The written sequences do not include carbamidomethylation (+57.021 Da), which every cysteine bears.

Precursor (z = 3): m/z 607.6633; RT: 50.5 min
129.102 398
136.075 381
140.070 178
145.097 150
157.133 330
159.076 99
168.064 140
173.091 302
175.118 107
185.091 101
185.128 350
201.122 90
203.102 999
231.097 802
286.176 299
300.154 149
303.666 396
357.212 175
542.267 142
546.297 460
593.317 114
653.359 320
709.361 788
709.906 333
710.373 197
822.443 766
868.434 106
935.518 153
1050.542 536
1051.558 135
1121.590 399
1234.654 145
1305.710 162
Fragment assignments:
m/z 546.297: y(5)
m/z 709.361: y(6) +Y
m/z 822.443: y(7) +L
m/z 935.518: y(8) +I
m/z 1121.590: y(10) +AD
m/z 1305.710: y(12) +AL
m/z 653.359: y(12)++
m/z 709.906: y(13)++ +L
m/z 231.097: b(2) +TE
m/z 129.102: y(1)-H2O
m/z 868.434: b(9)-H2O
m/z 203.102: a(2)
m/z 145.097: internal-TA-CO
m/z 157.133: internal-AL-CO
m/z 173.091: internal-TA
m/z 185.128: internal-AL
m/z 286.176: internal-TAL
m/z 300.154: internal-LAD
m/z 357.212: internal-TALA
m/z 136.075: imm. Y
Proposed peptides:
1. TETALALADILYGGERK (prob. 99%)
PTMs: none
Explained intensity: 77%
Bonds covered: 8 of 16
Measured neutral mass: 1819.968 Da
Order not shown by the fragments: T1-E2, T3-A4, A6-L7, A8-D9, G13-K17

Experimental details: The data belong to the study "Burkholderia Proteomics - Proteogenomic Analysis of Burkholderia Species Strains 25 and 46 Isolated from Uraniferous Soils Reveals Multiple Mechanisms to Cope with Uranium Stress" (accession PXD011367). Species sampled: Burkholderia sp. H5.7(2011). Experimental condition: strain: SRS-46; genome: SAMN08567954; material: cells; treatment: uranyl nitrate; dose: 1000 µM uranium; time: 1 day; medium: 4 M medium with 0.04% yeast extract. Protease for the digest: trypsin. These spectra were measured on Q Exactive.